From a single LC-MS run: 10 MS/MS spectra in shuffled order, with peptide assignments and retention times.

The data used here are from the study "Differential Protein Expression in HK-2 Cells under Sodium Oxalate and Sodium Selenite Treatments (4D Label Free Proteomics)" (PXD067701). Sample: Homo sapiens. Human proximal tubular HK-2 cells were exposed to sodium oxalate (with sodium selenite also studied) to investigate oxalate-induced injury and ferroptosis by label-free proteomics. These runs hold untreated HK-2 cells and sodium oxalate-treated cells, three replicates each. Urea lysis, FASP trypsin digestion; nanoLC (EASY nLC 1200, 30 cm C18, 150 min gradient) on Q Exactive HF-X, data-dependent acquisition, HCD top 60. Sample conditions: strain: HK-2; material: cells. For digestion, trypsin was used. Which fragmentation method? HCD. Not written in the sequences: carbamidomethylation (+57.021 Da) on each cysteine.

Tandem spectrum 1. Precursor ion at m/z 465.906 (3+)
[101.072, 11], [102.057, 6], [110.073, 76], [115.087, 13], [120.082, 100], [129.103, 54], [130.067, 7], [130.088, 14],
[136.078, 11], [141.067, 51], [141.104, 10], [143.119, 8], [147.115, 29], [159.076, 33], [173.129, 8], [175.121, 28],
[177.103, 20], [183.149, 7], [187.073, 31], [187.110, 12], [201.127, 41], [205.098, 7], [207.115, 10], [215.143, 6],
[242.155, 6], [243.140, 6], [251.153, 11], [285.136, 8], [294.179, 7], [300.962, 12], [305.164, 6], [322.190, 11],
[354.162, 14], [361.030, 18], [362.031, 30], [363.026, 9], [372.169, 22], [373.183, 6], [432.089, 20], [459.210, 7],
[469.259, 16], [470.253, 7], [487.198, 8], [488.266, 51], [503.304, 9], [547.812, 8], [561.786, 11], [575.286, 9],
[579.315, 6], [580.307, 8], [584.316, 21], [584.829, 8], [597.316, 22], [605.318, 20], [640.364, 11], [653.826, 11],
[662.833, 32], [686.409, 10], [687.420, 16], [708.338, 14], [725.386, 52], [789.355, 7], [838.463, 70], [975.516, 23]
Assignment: ADSFHLQQFFR (99%)
Labelled peaks: 175.121 y1 +R | 322.190 y2 +F | 469.259 y3 +F | 597.316 y4 +Q | 725.386 y5 +Q | 838.463 y6 +L | 975.516 y7 +H | 488.266 y7++ | 605.318 y9++ +SF | 662.833 y10++ +D | 187.073 b2 +AD | 305.164 y2-NH3 | 653.826 y10-H2O++ | 159.076 a2 | 251.153 int HL | 285.136 int FH | 354.162 int SFH-H2O | 372.169 int SFH | 487.198 int DSFH | 101.072 imm(Q) | 110.073 imm(H) | 120.082 imm(F)
tR = 64.6 min

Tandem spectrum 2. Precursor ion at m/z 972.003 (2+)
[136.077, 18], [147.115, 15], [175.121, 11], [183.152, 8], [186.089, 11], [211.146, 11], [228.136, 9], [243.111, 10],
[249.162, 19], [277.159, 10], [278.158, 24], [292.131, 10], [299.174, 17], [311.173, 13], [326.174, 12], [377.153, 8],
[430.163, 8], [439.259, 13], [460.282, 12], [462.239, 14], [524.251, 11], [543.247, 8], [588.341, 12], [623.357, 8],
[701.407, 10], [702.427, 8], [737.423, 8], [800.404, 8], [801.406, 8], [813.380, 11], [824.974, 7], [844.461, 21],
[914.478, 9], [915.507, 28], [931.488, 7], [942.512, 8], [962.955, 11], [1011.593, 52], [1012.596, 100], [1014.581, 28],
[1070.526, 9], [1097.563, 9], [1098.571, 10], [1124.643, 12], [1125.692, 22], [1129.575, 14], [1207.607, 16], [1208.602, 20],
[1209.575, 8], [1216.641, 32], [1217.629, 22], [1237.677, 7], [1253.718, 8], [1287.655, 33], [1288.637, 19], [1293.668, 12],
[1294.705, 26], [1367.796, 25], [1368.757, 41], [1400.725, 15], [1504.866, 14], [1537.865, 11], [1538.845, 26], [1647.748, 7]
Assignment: INADELASDVAGAEALLDR (99%)
Labelled peaks: 175.121 y1 +R | 844.461 y8 | 915.507 y9 +A | 1014.581 y10 +V | 1129.575 y11 +D | 1216.641 y12 +S | 1287.655 y13 +A | 1400.725 y14 +L | 228.136 b2 +IN | 299.174 b3 +A | 543.247 b5 +DE | 1209.575 b13-H2O
tR = 132.9 min

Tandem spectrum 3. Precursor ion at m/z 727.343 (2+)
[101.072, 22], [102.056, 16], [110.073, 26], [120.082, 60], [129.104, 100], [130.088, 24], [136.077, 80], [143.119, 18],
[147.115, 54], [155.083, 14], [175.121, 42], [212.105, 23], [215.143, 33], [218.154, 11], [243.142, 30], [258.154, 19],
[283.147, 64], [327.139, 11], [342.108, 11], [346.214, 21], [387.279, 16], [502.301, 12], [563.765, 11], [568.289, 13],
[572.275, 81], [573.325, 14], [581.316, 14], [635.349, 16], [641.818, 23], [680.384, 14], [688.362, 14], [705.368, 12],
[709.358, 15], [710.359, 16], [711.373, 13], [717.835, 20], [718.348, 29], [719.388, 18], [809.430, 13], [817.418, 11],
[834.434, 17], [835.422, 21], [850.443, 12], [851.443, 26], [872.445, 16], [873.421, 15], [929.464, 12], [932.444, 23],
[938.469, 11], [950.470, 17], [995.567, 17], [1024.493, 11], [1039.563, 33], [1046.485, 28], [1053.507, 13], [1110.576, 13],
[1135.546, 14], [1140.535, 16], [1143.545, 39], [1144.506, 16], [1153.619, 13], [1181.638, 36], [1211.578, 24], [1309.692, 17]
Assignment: YFPNDEDQVGAAK (99%)
Labelled peaks: 147.115 y1 +K | 218.154 y2 +A | 346.214 y4 +GA | 688.362 y7 +DQV | 817.418 y8 +E | 932.444 y9 +D | 1046.485 y10 +N | 1143.545 y11 +P | 572.275 y11++ | 129.104 y1-H2O | 130.088 y1-NH3 | 563.765 y11-NH3++ | 283.147 a2 | 718.348 p-H2O++ | 101.072 imm(Q) | 102.056 imm(E) | 120.082 imm(F) | 136.077 imm(Y)
tR = 21.0 min

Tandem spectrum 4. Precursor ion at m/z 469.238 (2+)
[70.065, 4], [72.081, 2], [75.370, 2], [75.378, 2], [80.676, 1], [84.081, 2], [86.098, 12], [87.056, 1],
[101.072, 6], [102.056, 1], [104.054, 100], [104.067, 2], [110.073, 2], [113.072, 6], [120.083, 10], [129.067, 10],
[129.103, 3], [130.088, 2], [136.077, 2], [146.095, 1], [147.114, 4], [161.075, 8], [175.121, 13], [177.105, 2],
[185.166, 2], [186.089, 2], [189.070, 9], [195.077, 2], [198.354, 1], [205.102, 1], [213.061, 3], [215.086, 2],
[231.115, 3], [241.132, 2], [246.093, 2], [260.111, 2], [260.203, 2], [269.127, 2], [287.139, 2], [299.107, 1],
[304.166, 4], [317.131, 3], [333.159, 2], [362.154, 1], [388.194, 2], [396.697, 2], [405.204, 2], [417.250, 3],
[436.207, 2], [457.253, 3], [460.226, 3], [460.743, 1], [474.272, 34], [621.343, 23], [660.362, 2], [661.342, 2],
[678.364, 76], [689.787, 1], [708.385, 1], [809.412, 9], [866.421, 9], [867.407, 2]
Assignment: AGMGFGLER (99%)
Labelled peaks: 175.121 y1 +R | 304.166 y2 +E | 417.250 y3 +L | 474.272 y4 +G | 621.343 y5 +F | 678.364 y6 +G | 809.412 y7 +M | 405.204 y7++ | 866.421 y8 +G | 129.067 b2 +AG | 260.111 b3 +M | 317.131 b4 +G | 287.139 y2-NH3 | 660.362 y6-H2O | 661.342 y6-NH3 | 396.697 y7-NH3++ | 101.072 a2 | 460.226 p-H2O++ | 161.075 int GM-CO | 189.070 int GM | 246.093 int GMG | 86.098 imm(L/I) | 102.056 imm(E) | 104.054 imm(M) | 120.083 imm(F)
tR = 31.3 min

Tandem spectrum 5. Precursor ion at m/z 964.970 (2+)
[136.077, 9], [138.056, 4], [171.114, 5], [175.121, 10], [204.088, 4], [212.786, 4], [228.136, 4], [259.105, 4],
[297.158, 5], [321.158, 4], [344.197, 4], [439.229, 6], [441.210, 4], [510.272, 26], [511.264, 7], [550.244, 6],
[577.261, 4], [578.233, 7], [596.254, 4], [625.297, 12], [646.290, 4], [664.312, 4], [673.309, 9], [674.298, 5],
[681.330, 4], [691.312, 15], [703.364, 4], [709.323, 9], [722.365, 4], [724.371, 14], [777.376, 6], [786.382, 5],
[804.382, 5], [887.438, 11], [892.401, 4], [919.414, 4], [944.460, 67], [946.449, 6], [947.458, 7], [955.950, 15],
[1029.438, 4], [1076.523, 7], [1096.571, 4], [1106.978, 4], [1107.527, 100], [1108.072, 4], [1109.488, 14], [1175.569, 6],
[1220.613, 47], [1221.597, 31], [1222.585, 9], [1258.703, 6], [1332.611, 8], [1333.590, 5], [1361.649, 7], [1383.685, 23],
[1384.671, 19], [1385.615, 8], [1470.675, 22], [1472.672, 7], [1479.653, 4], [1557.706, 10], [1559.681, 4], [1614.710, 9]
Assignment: IGGSGSSYIYGYVDATYR (99%)
Labelled peaks: 175.121 y1 +R | 439.229 y3 +TY | 510.272 y4 +A | 625.297 y5 +D | 724.371 y6 +V | 887.438 y7 +Y | 944.460 y8 +G | 1107.527 y9 +Y | 1220.613 y10 +I | 1383.685 y11 +Y | 1470.675 y12 +S | 1557.706 y13 +S | 171.114 b2 +IG | 228.136 b3 +G | 709.323 b8 | 321.158 y2-NH3 | 297.158 b4-H2O | 441.210 b6-H2O | 691.312 b8-H2O | 804.382 b9-H2O | 1472.672 b15-H2O | 681.330 a8 | 955.950 p-H2O++ | 259.105 int GGSG | 136.077 imm(Y)
tR = 63.7 min

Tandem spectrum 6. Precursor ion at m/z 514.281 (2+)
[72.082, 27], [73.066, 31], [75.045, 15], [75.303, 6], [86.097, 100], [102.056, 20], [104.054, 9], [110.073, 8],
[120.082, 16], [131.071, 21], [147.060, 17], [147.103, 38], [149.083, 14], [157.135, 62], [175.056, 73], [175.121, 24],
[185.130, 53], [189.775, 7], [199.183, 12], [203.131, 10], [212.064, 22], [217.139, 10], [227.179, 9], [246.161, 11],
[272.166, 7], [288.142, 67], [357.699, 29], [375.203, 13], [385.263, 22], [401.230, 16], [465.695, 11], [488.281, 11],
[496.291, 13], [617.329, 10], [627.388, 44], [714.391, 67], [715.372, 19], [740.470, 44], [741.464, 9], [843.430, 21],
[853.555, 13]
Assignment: ALEPELEAR (99%)
Labelled peaks: 175.121 y1 +R | 246.161 y2 +A | 375.203 y3 +E | 488.281 y4 +L | 617.329 y5 +E | 714.391 y6 +P | 357.699 y6++ | 843.430 y7 +E | 185.130 b2 +AL | 157.135 a2 | 86.097 imm(L/I) | 102.056 imm(E)
tR = 129.7 min

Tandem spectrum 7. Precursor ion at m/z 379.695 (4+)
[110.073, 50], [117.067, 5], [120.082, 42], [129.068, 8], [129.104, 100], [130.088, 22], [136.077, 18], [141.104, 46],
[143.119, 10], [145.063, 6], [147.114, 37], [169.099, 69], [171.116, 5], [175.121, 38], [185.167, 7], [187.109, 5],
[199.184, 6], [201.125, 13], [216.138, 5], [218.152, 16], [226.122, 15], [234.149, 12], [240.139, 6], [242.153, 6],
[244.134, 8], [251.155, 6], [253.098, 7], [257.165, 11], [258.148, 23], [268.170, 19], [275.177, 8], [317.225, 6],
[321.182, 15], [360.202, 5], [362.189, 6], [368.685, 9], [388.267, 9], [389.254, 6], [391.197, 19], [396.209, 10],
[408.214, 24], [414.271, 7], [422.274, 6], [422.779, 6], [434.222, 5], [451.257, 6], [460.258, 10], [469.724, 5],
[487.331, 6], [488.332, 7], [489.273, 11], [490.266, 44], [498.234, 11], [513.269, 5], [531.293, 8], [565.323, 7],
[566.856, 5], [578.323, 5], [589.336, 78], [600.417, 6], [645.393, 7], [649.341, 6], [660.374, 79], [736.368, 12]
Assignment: SGGFLHHMAGLSSSK (99%)
Labelled peaks: 147.114 y1 +K | 234.149 y2 +S | 321.182 y3 +S | 408.214 y4 +S | 578.323 y6 +GL | 145.063 b2 +SG | 736.368 b7 | 368.685 b7++ | 469.724 b9++ +MA | 498.234 b10++ +G | 129.104 y1-H2O | 130.088 y1-NH3 | 216.138 y2-H2O | 117.067 a2 | 240.139 int GLS-H2O | 242.153 int AGL | 258.148 int GLS | 110.073 imm(H) | 120.082 imm(F)
tR = 20.1 min

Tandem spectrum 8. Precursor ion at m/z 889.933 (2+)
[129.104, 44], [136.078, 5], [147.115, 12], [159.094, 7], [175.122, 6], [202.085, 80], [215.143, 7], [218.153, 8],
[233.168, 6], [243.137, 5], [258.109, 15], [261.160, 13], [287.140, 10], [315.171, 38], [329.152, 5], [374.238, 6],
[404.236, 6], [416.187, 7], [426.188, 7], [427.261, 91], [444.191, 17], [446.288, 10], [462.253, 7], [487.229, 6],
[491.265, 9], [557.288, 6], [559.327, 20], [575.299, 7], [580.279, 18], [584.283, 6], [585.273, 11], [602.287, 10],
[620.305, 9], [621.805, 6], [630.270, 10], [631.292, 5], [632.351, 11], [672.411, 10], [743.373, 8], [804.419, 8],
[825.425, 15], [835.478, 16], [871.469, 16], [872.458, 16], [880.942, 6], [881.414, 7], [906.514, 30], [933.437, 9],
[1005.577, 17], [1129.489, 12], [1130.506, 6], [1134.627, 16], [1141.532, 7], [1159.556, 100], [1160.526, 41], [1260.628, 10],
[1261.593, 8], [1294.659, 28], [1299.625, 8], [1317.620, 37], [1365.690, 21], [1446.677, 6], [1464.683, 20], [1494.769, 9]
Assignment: SNIFGTPEENQASWAK (99%)
Labelled peaks: 147.115 y1 +K | 218.153 y2 +A | 404.236 y3 +W | 491.265 y4 +S | 804.419 y7 +NQA | 933.437 y8 +E | 1159.556 y10 +PE | 580.279 y10++ | 1317.620 y12 +GT | 1464.683 y13 +F | 202.085 b2 +SN | 315.171 b3 +I | 620.305 b6 +FGT | 129.104 y1-H2O | 1141.532 y10-H2O | 621.805 y11-H2O++ | 1299.625 y12-H2O | 1446.677 y13-H2O | 602.287 b6-H2O | 880.942 p-H2O++ | 881.414 p-NH3++ | 287.140 int QAS | 159.094 imm(W)
tR = 44.5 min

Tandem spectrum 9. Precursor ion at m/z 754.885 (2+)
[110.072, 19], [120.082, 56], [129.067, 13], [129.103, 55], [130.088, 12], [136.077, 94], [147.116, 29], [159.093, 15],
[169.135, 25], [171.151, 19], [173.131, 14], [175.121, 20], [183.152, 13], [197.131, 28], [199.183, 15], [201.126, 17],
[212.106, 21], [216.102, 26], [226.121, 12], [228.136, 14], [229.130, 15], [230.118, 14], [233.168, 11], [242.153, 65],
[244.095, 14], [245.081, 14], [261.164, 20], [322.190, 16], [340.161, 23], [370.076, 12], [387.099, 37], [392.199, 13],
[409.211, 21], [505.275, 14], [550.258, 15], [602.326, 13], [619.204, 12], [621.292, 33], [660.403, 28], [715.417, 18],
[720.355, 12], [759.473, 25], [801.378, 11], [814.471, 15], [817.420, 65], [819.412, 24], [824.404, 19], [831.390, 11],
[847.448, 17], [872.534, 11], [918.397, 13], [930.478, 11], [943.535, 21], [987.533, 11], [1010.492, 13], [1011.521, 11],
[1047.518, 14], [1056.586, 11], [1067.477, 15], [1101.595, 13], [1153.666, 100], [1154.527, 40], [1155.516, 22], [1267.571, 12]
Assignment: GALLSDQGFDLMNK (99%)
Labelled peaks: 147.116 y1 +K | 392.199 y3 +MN | 505.275 y4 +L | 824.404 y7 +GFD | 1067.477 y9 +DQ | 1154.527 y10 +S | 129.067 b2 +GA | 242.153 b3 +L | 129.103 y1-H2O | 130.088 y1-NH3 | 120.082 imm(F)
tR = 77.4 min

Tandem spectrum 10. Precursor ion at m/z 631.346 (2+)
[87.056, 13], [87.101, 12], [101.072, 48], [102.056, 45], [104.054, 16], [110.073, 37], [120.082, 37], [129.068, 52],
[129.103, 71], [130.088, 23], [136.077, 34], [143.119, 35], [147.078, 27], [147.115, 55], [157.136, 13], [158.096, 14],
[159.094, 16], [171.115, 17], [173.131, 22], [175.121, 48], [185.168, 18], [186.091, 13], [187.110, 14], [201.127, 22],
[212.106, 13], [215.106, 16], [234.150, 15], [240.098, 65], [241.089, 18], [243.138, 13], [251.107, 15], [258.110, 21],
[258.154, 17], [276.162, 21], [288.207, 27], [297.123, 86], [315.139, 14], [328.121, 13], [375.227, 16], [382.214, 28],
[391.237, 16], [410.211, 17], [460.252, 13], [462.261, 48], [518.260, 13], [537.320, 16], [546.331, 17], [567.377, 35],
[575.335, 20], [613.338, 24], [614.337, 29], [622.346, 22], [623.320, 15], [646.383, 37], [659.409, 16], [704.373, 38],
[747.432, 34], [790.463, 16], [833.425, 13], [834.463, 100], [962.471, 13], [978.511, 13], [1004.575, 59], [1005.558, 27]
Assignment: EQGLSTALSVEK (99%)
Labelled peaks: 147.115 y1 +K | 276.162 y2 +E | 375.227 y3 +V | 462.261 y4 +S | 646.383 y6 +AL | 747.432 y7 +T | 834.463 y8 +S | 1004.575 y10 +GL | 258.110 b2 +EQ | 129.103 y1-H2O | 130.088 y1-NH3 | 240.098 b2-H2O | 241.089 b2-NH3 | 297.123 b3-H2O | 410.211 b4-H2O | 102.056 a1 | 101.072 imm(Q)
tR = 27.9 min